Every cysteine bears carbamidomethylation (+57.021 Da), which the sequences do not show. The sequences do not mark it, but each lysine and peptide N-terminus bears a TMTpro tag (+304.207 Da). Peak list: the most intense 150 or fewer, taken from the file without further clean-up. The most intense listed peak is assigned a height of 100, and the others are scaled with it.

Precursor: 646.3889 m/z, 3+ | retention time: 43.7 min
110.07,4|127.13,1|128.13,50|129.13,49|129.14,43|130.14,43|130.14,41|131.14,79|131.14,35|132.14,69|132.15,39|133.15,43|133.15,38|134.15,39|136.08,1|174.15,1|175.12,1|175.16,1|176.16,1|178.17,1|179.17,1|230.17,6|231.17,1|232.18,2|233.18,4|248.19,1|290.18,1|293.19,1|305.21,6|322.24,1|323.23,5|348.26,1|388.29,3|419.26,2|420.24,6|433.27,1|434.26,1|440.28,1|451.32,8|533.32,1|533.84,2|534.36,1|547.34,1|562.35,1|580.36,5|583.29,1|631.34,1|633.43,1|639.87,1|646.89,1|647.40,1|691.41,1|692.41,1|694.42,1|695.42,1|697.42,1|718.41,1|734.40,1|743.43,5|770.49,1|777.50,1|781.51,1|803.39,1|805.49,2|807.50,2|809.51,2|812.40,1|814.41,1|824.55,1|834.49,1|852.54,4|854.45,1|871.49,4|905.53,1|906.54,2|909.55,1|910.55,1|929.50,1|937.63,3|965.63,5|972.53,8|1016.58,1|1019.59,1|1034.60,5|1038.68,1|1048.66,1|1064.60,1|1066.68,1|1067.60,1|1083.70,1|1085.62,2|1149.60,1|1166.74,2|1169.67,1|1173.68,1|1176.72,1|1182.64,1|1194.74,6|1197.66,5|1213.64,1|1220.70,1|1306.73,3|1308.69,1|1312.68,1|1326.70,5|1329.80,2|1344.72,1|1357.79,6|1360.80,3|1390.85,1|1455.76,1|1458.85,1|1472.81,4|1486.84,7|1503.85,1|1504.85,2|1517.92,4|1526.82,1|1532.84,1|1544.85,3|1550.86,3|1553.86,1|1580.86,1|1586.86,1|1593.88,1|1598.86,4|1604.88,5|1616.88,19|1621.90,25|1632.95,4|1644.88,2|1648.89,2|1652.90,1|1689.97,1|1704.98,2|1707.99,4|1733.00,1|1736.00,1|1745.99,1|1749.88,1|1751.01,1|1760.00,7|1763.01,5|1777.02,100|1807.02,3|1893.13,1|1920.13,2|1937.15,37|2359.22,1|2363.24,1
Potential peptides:
1. DKITQYEK: 0.99
Chemical formula: C69[13C]21H148N14[15N]6O25; Monoisotopic mass: 1936.1451 Da; Matched intensity: 70%; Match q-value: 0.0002; Protein: Eukaryotic translation initiation factor 3 subunit J (Eif3j, A0JPM9); Position in protein: 166-173; Taxon: Rattus norvegicus; Observed mass: 1936.145 Da; Residues the ladder does not order: none
Ions assigned:
tag reporter: 127.13
tag reporter: 128.13
tag reporter: 129.13
tag reporter: 129.14
tag reporter: 130.14
tag reporter: 130.14
tag reporter: 131.14
tag reporter: 131.14
tag reporter: 132.14
tag reporter: 132.15
tag reporter: 133.15
tag reporter: 133.15
tag reporter: 134.15
imm. Y: 136.08
intact tag: 305.21
b1: 420.24
y1: 451.32
b4++: 533.84
y2-H2O: 562.35
y2: 580.36
y3: 743.43
a2: 824.55
b2: 852.54
y4-NH3: 854.45
y4: 871.49
a3: 937.63
b3: 965.63
y5: 972.53
a4: 1038.68
b4-H2O: 1048.66
b4: 1066.68
y6-H2O: 1067.60
y6: 1085.62
a5: 1166.74
b5-H2O: 1176.72
b5: 1194.74
a6: 1329.80
b6: 1357.79
a7: 1458.85
b7: 1486.84
y7: 1517.92
prec: 1937.15

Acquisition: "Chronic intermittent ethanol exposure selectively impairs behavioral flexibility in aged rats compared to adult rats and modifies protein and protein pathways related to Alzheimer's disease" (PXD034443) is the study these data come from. Sample organism: Rattus norvegicus. The sample: material: hippocampus; time: aged (70 weeks old at start); tmt mix: ethanol gavage and water gavage rats; fraction: 7. Protease for the digest: trypsin. The instrument used was Q Exactive HF.